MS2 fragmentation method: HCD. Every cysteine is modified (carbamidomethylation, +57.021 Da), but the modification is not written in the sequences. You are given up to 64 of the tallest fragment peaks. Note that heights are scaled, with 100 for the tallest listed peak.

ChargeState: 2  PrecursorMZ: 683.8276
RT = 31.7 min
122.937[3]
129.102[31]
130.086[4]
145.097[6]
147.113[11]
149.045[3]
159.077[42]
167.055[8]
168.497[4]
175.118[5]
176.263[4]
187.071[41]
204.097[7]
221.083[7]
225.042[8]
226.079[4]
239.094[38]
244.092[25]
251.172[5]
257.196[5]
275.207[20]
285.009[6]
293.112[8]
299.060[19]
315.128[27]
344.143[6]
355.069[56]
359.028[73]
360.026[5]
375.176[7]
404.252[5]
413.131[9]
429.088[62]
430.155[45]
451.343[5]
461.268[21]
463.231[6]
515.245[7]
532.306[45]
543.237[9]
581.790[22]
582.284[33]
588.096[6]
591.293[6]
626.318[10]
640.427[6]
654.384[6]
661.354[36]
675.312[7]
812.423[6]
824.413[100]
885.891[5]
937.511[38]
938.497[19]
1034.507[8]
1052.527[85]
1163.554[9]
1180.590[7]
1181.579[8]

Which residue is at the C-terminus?
Lysine [K].

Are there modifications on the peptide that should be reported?
None.

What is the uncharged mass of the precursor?
By the relation M = (m/z − 1.00728) × 2, M is 1365.641 Da.

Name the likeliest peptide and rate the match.
1. DAQDLYEAGEKK (99%)

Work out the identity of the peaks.
824.413 (y7) | 1052.527 (y9) | 430.155 (b4) | 532.306 (y5) | 159.077 (a2) | 187.071 (b2) | 937.511 (y8) | 661.354 (y6) | 582.284 (y10-NH3++) | 129.102 (y1-H2O) | 315.128 (b3) | 244.092 (int QD) | 581.790 (y10-H2O++) | 461.268 (y4) | 275.207 (y2) | 147.113 (y1) | 626.318 (y11++) | 1163.554 (y10-NH3) | 413.131 (b4-NH3) | 543.237 (b5) | 1034.507 (y9-H2O) | 293.112 (int YE) | 675.312 (precursor-NH3++) | 1180.590 (y10) | 515.245 (a5) | 257.196 (y2-H2O) | 404.252 (y3) | 130.086 (y1-NH3)